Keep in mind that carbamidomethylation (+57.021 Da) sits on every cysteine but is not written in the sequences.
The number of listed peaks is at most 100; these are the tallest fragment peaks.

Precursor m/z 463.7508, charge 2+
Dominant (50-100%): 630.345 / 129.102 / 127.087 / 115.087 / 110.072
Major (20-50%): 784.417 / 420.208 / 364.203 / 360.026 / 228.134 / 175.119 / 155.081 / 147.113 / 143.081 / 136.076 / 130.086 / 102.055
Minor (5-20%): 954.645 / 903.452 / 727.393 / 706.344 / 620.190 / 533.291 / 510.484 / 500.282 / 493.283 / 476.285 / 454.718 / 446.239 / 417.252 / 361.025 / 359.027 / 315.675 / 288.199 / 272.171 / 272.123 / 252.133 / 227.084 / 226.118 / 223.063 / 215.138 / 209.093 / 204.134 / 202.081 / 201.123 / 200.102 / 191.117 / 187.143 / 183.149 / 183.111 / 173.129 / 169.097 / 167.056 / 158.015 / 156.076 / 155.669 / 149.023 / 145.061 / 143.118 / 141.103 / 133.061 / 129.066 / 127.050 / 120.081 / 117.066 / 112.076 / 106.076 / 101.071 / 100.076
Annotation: 147.113 y1 | 204.134 y2 | 420.208 y4 | 533.291 y5 | 630.345 y6 | 315.675 y6++ | 727.393 y7 | 364.203 y7++ | 784.417 y8 | 143.081 b2 | 200.102 b3 | 129.102 y1-H2O | 130.086 y1-NH3 | 115.087 a2 | 226.118 AGP internal | 252.133 GPP internal | 102.055 immonium E
Peptide call: AAGPPISEGK - 0.99
Mods: none; Chemical formula: C40H67N11O14; Calculated monoisotopic mass: 925.4869 Da; Explained intensity: 41%; Species: Homo sapiens; Neutral mass: 925.487 Da; Cleavage: one end was not made by the enzyme; Order not shown by the fragments: S7-E8

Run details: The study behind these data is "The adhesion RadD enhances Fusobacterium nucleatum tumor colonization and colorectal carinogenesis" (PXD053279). In terms of species, the sample is from Homo sapiens. Sample conditions: strain: HCT116 (prey membrane proteins); material: streptavidin pull-down eluate; genotype: wild type F. nucleatum bait; treatment: bait: biotinylated F. nucleatum membrane proteins. The protease here was trypsin. Spectra from Q Exactive HF, fragmentation method HCD.